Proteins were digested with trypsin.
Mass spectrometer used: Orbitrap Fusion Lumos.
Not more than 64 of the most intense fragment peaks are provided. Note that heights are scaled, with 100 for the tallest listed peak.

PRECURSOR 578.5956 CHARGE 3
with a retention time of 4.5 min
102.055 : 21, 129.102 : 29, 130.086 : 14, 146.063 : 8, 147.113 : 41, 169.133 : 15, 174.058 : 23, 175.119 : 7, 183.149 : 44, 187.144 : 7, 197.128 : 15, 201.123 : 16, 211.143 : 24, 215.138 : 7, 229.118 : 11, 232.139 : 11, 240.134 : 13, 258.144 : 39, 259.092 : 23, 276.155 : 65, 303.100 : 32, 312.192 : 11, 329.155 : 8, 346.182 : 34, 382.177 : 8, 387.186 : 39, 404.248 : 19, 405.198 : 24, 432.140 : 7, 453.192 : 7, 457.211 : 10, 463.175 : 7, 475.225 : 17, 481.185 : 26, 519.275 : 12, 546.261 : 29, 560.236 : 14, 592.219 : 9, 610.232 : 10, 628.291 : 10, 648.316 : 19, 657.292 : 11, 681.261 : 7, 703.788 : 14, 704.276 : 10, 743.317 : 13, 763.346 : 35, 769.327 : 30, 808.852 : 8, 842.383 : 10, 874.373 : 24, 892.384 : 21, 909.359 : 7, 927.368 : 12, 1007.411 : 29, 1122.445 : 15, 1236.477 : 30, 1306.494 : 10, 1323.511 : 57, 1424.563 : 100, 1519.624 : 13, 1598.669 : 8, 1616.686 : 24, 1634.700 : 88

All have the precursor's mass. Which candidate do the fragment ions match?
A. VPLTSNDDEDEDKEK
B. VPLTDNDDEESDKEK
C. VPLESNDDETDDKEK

A = VPLTSNDDEDEDKEK.

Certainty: firm
Peak labels:
- imm(E), 102.055
- y1-H2O, 129.102
- y1-NH3, 130.086
- y1, 147.113
- a2, 169.133
- internal PL-CO, 183.149
- internal LT-CO, 187.144
- b2, 197.128
- internal PL, 211.143
- internal LT, 215.138
- y2-H2O, 258.144
- y2, 276.155
- internal PLT, 312.192
- y6^2, 382.177
- y3, 404.248
- y4, 519.275
- y10-NH3^2, 610.232
- internal PLTSND, 628.291
- y5, 648.316
- y12-H2O^2, 703.788
- y12-NH3^2, 704.276
- y6, 763.346
- y13^2, 769.327
- y14-H2O^2, 808.852
- b8, 842.383
- y7-H2O, 874.373
- y7, 892.384
- y8, 1007.411
- y9, 1122.445
- y10, 1236.477
- y11-NH3, 1306.494
- y11, 1323.511
- y12, 1424.563
- y13-H2O, 1519.624
- y14-H2O, 1616.686
- y14, 1634.700